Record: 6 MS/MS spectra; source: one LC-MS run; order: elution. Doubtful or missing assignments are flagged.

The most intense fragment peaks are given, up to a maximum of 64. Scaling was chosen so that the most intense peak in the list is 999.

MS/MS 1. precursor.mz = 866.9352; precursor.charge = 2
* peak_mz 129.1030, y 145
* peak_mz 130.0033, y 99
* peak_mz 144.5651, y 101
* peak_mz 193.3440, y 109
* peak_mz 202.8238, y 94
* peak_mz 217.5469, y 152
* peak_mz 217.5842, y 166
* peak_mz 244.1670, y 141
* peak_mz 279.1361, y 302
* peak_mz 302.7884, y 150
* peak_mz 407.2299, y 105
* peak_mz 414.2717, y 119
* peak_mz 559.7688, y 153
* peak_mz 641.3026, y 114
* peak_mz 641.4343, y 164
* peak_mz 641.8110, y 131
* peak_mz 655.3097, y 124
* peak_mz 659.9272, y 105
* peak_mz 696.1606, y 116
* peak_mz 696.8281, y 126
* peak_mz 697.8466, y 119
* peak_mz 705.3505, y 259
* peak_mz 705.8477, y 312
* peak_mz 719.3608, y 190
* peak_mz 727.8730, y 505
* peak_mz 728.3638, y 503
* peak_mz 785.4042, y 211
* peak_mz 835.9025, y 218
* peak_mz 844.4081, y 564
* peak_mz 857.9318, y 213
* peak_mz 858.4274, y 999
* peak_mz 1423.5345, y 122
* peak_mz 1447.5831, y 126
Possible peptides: no reliable match
Observed mass: 1731.856 Da

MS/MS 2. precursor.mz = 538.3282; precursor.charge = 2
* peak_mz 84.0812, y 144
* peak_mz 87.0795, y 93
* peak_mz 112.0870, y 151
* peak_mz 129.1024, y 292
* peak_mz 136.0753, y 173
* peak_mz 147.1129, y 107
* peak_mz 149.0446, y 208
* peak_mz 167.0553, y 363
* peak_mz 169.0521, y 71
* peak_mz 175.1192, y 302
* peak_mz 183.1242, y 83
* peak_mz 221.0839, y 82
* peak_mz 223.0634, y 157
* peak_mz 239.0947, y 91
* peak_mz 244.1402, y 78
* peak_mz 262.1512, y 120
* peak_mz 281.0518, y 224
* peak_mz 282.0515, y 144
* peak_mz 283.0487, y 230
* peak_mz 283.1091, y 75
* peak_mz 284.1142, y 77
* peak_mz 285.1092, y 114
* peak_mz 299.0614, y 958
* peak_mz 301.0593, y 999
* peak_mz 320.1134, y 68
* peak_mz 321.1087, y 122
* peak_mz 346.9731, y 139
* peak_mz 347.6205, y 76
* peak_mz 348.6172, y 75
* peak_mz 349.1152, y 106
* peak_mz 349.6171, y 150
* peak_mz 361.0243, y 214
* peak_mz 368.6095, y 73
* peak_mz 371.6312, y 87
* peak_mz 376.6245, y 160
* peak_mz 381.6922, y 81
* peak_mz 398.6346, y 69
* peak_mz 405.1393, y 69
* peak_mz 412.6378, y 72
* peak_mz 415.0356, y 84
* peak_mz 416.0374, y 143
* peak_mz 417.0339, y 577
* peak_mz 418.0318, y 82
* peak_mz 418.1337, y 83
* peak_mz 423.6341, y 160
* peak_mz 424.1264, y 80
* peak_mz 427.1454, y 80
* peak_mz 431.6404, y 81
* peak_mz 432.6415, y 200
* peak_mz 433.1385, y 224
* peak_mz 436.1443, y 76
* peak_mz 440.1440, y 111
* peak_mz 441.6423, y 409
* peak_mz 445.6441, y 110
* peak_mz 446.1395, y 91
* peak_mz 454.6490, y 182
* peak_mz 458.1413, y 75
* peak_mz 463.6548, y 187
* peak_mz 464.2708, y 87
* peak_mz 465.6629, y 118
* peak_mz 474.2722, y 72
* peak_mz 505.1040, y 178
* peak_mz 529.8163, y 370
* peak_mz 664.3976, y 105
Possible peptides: not identified
Observed mass: 1074.642 Da

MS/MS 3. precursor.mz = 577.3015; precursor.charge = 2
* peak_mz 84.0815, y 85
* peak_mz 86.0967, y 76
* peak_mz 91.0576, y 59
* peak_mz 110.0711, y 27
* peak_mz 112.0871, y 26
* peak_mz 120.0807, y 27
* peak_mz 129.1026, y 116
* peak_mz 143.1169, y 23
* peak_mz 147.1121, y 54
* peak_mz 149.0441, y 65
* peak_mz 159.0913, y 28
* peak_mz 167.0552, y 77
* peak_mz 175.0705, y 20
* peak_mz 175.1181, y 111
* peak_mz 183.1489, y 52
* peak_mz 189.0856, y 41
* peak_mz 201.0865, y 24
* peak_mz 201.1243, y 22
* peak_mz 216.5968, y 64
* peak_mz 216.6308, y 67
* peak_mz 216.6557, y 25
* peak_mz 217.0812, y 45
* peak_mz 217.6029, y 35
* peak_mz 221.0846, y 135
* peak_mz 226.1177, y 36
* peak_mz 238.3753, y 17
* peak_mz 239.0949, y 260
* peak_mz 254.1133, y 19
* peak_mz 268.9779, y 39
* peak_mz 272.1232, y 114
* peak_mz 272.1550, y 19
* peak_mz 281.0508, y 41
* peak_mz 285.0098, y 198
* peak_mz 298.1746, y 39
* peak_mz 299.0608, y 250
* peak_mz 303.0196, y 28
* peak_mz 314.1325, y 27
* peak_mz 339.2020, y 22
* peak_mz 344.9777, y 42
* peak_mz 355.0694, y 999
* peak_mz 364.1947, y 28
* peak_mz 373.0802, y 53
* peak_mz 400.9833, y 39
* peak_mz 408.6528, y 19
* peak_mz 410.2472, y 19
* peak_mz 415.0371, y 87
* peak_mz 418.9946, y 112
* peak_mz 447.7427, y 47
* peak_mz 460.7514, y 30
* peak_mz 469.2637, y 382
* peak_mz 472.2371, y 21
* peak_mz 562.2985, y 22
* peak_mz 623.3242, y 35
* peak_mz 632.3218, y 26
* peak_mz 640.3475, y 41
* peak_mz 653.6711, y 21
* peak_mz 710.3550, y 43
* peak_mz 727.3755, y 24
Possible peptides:
1. SEPISPPRDR: 0.75
2. anything else: 0.25
Observed mass: 1152.588 Da
Annotated peaks: y8 2+ = 469.2637, y1 = 175.1181, immonium L/I = 86.0967, b2 = 217.0812, y6-NH3 = 710.3550, y5 = 640.3475, a2 = 189.0856, y5-NH3 = 623.3242, y8-NH3 2+ = 460.7514, y6 2+ = 364.1947, b3 = 314.1325, immonium R-NH3 = 112.0871, y6 = 727.3755

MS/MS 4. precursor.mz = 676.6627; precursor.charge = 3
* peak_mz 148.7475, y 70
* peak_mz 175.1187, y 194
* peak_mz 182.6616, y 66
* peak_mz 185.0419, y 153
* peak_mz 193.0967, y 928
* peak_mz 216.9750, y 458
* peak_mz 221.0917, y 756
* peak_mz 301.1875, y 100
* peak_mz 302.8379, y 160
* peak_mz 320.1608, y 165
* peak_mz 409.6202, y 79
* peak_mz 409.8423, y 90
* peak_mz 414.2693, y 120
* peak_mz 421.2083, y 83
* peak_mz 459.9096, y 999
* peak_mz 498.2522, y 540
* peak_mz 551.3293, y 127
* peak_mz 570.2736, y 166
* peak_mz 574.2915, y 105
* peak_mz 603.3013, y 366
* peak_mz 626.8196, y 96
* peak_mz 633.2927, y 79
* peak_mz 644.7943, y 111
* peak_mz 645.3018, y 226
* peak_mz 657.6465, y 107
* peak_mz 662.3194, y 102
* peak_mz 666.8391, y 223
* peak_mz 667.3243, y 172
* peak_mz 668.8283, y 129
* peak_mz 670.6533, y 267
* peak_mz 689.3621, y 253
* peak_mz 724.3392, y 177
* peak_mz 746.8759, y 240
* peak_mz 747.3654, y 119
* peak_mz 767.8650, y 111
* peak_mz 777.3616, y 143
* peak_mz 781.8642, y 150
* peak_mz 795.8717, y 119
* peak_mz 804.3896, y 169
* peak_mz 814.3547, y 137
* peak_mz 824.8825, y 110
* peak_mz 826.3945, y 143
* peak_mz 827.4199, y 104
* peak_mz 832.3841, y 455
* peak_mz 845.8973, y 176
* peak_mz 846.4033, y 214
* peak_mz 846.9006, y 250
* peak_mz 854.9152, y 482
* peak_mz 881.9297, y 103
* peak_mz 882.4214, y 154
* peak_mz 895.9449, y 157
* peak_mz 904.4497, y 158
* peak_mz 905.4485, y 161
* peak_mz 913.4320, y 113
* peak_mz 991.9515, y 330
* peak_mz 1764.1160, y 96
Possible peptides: unassigned
Observed mass: 2026.966 Da

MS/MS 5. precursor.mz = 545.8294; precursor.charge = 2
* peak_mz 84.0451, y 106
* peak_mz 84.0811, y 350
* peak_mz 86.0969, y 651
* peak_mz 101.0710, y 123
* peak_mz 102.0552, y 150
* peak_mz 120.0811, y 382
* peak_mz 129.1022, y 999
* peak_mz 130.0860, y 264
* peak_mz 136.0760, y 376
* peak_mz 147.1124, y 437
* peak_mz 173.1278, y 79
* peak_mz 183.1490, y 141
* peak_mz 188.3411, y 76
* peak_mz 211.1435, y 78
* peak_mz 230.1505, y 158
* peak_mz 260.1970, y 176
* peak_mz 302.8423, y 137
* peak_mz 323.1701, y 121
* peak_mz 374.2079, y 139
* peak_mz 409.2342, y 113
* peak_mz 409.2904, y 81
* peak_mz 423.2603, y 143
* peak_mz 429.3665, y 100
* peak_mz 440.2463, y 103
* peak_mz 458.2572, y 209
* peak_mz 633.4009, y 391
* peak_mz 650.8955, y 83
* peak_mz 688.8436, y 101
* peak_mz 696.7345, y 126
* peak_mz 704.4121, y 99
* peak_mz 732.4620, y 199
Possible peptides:
1. [Acetyl]-STKVPIYLK: 0.90
Chemical formula: C52H87N11O14; Theoretical neutral mass: 1089.6434 Da; Mass error: +0.8 ppm; Cleavages seen: 5 of 8; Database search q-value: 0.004; From protein: Cdc42 effector protein 2 (Cdc42ep2, Q8JZX9); Protein's organism: Mus musculus; Observed mass: 1089.644 Da
Annotated peaks: y1-H2O = 129.1022, immonium L/I = 86.0969, y1 = 147.1124, y5 = 633.4009, immonium Y = 136.0760, immonium K-NH3 = 84.0811, y1-NH3 = 130.0860, b4 = 458.2572, y6 = 732.4620, y2 = 260.1970, int(TK) = 230.1505, a1 = 102.0552, y3 = 423.2603, int(PI-CO) = 183.1490, int(PIY) = 374.2079, b4-H2O = 440.2463, int(PI) = 211.1435

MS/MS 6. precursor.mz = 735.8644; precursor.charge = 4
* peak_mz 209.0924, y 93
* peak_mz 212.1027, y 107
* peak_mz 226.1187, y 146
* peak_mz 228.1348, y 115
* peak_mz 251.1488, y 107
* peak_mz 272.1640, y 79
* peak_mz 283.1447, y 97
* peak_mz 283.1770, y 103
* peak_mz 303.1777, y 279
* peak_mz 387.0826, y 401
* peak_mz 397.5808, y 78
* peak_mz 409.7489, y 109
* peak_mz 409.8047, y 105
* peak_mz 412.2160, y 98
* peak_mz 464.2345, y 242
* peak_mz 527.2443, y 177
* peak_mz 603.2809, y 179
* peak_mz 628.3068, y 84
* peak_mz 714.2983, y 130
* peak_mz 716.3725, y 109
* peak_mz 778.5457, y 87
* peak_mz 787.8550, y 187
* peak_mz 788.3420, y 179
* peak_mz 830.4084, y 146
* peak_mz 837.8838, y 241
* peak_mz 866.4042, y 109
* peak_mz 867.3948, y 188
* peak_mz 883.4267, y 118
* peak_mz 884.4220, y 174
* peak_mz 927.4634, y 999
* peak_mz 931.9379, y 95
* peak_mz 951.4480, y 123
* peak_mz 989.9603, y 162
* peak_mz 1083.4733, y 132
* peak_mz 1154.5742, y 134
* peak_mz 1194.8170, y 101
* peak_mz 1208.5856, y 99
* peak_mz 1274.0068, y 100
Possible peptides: no reliable match
Observed mass: 2939.428 Da

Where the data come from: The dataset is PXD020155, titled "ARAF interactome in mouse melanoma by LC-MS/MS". Organism(s): Mus musculus. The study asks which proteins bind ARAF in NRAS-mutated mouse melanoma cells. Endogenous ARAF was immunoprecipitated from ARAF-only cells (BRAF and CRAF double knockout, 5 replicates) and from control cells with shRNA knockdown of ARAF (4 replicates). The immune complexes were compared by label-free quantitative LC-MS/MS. Sample conditions: strain: NRAS-mutated mouse melanoma cells; material: cultured melanoma cells; medium: HAM F-12 with 10% fetal bovine serum; extract: anti-ARAF immunoprecipitation, on-bead tryptic digest. Protease: trypsin. Data were collected with HCD fragmentation on Q Exactive HF-X.